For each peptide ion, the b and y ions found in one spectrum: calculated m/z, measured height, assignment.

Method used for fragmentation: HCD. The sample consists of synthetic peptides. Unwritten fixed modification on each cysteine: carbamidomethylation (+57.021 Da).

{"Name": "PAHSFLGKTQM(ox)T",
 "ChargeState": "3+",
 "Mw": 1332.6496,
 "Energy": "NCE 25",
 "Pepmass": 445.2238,
 "mzs": [120.0655, 169.0972, 197.0977, 267.1009, 270.6319, 306.1561, 327.1739, 355.6847, 393.1881, 395.1595, 397.7075, 419.7321, 470.2560, 496.2072, 534.2853, 540.2565, 607.8030, 618.8057, 624.3021, 653.3406, 681.3236, 710.3621, 794.4077, 838.4570, 1028.5081],
 "intensities": [2627, 736, 467, 1510, 4084, 2003, 2343, 103, 3044, 118, 613, 329, 579, 572, 2192, 7808, 1504, 413, 808, 1346, 10000, 526, 3215, 123, 99],
 "ann": ["y1", "b2", "b4 2+", "y2", "b5 2+", "b3", "b6 2+", "b7 2+", "b4", "y3", "y7 2+", "b8 2+", "b9 2+", "y4", "b10 2+", "b5", "b11 2+", "y11 2+", "y5", "b6", "y6", "b7", "y7", "b8", "y9"]}

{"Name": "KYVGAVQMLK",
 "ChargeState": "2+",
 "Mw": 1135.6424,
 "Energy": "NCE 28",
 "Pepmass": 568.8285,
 "mzs": [147.1128, 260.1969, 292.1656, 373.7134, 373.7151, 391.2340, 391.2374, 448.2554, 519.2925, 519.2960, 618.3610, 618.3643, 689.4014, 746.4196, 746.4229, 845.4913, 877.4600, 990.5441, 1008.5547],
 "intensities": [1398, 803, 2062, 640, 640, 1776, 1776, 165, 1223, 1223, 1246, 1246, 666, 7388, 7388, 10000, 1622, 1426, 8335],
 "ann": ["y1", "y2", "b2", "b7 2+", "y7 2+", "b3", "y3", "b4", "b5", "y4", "b6", "y5", "y6", "b7", "y7", "y8", "b8", "b9", "y9"]}

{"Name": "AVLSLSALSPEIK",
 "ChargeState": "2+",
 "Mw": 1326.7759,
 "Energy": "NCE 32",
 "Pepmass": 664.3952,
 "mzs": [147.1128, 171.1128, 260.1969, 284.1969, 371.2289, 484.3130, 486.2922, 573.3243, 642.3821, 686.4083, 757.4454, 842.4982, 844.4775, 957.5615, 1044.5935, 1157.6776],
 "intensities": [1149, 5361, 1598, 1993, 2308, 1072, 6523, 4419, 259, 3066, 3352, 202, 10000, 3359, 5186, 2236],
 "ann": ["y1", "b2", "y2", "b3", "b4", "b5", "y4", "y5", "b7", "y6", "y7", "b9", "y8", "y9", "y10", "y11"]}

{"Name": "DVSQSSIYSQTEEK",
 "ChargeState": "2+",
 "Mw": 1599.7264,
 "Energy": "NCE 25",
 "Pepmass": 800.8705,
 "mzs": [147.1128, 215.1026, 276.1554, 302.1347, 405.1980, 430.1932, 506.2457, 517.2253, 604.2573, 634.3043, 650.3068, 693.8228, 717.3414, 721.3363, 880.4047, 884.3996, 997.4836, 1084.5157, 1171.5477, 1299.6063, 1386.6383],
 "intensities": [490, 3647, 910, 997, 674, 853, 1572, 1565, 609, 1221, 677, 3103, 693, 4812, 428, 10000, 3433, 5796, 9414, 1246, 2371],
 "ann": ["y1", "b2", "y2", "b3", "y3", "b4", "y4", "b5", "b6", "y5", "y11 2+", "y12 2+", "b7", "y6", "b8", "y7", "y8", "y9", "y10", "y11", "y12"]}

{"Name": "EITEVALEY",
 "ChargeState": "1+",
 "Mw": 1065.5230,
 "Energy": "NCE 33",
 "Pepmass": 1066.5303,
 "mzs": [182.0812, 243.1339, 311.1237, 344.1816, 424.2078, 473.2242, 572.2926, 594.3134, 643.3297, 756.4138, 885.4564],
 "intensities": [268, 6206, 570, 4841, 335, 10000, 5596, 280, 6909, 941, 323],
 "ann": ["y1", "b2", "y2", "b3", "y3", "b4", "b5", "y5", "b6", "b7", "b8"]}

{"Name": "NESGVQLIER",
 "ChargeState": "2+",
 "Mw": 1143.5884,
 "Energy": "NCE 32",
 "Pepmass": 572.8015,
 "mzs": [175.1190, 244.0928, 304.1616, 329.6978, 331.1248, 379.2320, 388.1463, 407.7427, 417.2456, 451.2587, 487.2147, 515.7800, 530.3297, 615.2733, 658.3882, 728.3574, 757.4567, 814.4781, 841.4414, 901.5101, 1030.5527],
 "intensities": [2249, 7500, 2310, 233, 1061, 130, 596, 25, 2473, 113, 293, 23, 2859, 61, 4739, 73, 1058, 4514, 19, 10000, 270],
 "ann": ["y1", "b2", "y2", "y5 2+", "b3", "y6 2+", "b4", "y7 2+", "y3", "y8 2+", "b5", "y9 2+", "y4", "b6", "y5", "b7", "y6", "y7", "b8", "y8", "y9"]}

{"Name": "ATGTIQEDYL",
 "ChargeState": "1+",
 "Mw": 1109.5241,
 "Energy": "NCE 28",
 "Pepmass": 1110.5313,
 "mzs": [173.0921, 230.1135, 295.1652, 331.1612, 410.1922, 444.2453, 539.2347, 572.3038, 667.2933, 701.3464, 780.3774, 816.3734, 938.4465, 979.4367, 1039.4943],
 "intensities": [651, 597, 867, 6333, 349, 5425, 807, 5034, 9609, 5684, 3020, 10000, 1006, 5508, 525],
 "ann": ["b2", "b3", "y2", "b4", "y3", "b5", "y4", "b6", "y5", "b7", "y6", "b8", "y8", "b9", "y9"]}

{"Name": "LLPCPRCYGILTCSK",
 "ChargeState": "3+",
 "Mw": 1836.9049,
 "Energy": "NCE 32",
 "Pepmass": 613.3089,
 "mzs": [147.1128, 227.1754, 234.1448, 304.6573, 394.1755, 495.2232, 559.2677, 581.3116, 608.3073, 629.3076, 677.8339, 721.3913, 757.8492, 778.4128, 806.3757, 862.9177, 941.4761, 1101.5067, 1117.5281, 1354.6606],
 "intensities": [789, 1375, 963, 83, 1094, 1453, 542, 351, 1329, 60, 5947, 223, 2150, 348, 10000, 194, 89, 88, 578, 283],
 "ann": ["y1", "b2", "y2", "y5 2+", "y3", "y4", "b9 2+", "b5", "y5", "y10 2+", "y11 2+", "y6", "y12 2+", "y7", "y13 2+", "y14 2+", "y8", "y9", "b9", "y11"]}

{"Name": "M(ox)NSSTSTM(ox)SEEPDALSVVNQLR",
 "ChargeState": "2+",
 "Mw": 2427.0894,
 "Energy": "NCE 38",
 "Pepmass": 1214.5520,
 "mzs": [175.1190, 262.0856, 288.2030, 349.1176, 416.2616, 436.1497, 530.3045, 537.1973, 629.3729, 728.4413, 815.4734, 928.5574, 999.5945, 1114.6215, 1211.6743, 1340.7168, 1469.7594, 1556.7915],
 "intensities": [2489, 5596, 1194, 2581, 1057, 314, 2930, 289, 3408, 1359, 4153, 1647, 6460, 675, 10000, 2444, 1112, 2112],
 "ann": ["y1", "b2", "y2", "b3", "y3", "b4", "y4", "b5", "y5", "y6", "y7", "y8", "y9", "y10", "y11", "y12", "y13", "y14"]}

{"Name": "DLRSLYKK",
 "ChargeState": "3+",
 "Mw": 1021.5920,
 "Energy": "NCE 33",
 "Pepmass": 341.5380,
 "mzs": [147.1128, 193.1133, 219.6392, 229.1183, 275.2078, 276.1812, 319.6972, 385.2194, 397.7478, 438.2711, 454.2898, 472.2514, 585.3355],
 "intensities": [10000, 436, 741, 1066, 2549, 335, 340, 1986, 1324, 2208, 953, 2411, 1166],
 "ann": ["y1", "b3 2+", "y3 2+", "b2", "y2", "y4 2+", "y5 2+", "b3", "y6 2+", "y3", "y7 2+", "b4", "b5"]}

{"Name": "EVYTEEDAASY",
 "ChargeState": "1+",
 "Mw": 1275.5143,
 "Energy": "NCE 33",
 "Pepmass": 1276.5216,
 "mzs": [182.0812, 229.1183, 269.1132, 340.1503, 392.1816, 493.2293, 526.2144, 622.2719, 655.2570, 751.3145, 866.3414, 937.3785, 1008.4156],
 "intensities": [736, 10000, 2179, 533, 4714, 3340, 663, 2416, 712, 1357, 2444, 1135, 490],
 "ann": ["y1", "b2", "y2", "y3", "b3", "b4", "y5", "b5", "y6", "b6", "b7", "b8", "b9"]}